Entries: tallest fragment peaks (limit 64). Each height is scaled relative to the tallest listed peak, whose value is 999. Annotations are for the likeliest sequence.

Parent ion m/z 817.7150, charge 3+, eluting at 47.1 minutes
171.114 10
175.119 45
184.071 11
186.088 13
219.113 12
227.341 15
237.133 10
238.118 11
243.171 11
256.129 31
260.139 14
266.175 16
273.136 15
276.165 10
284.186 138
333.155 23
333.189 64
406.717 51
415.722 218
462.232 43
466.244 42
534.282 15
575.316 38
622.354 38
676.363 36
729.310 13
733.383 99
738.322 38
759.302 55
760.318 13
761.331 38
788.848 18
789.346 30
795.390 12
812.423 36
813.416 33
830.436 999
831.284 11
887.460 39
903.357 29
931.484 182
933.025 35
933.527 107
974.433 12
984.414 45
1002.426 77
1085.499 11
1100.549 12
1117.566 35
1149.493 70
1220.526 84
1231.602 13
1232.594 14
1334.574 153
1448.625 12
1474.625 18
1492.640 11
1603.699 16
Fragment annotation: 175.12 is y1 +R | 276.17 is y2 +T | 333.19 is y3 +G | 462.23 is y4 +E | 575.32 is y5 +L | 676.36 is y6 +T | 733.38 is y7 +G | 830.44 is y8 +P | 415.72 is y8²⁺ | 931.48 is y9 +T | 466.24 is y9²⁺ | 1117.57 is y10 +W | 1231.60 is y11 +N | 759.30 is b7 | 903.36 is b9 +GS | 1002.43 is b10 +V | 1149.49 is b11 +F | 1220.53 is b12 +A | 1334.57 is b13 +N | 812.42 is y8-H2O | 813.42 is y8-NH3 | 406.72 is y8-H2O²⁺ | 1100.55 is y10-NH3 | 984.41 is b10-H2O | 1603.70 is b15-H2O | 974.43 is a10 | 186.09 is int(AN) | 219.11 is int(FA) | 238.12 is int(TPG-H2O) | 256.13 is int(TPG) | 333.16 is int(FAN) | 1232.59 is y11+i
Possible identities:
1. SGSNEFHGSVFANWTPGTLEGTR: near certain, 99%
Mods: none
Elemental formula: C107H155N31O36
Bond coverage: 15 of 22
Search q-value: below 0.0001
Observed mass: 2450.123 Da
Order taken from the database: S1-H7, G8-S9

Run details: The sample comes from Myxococcus xanthus DK 1622. Sample conditions: strain: DK1622 derivative. Proteins were cut into peptides with trypsin. Mass spectrometer: Q Exactive.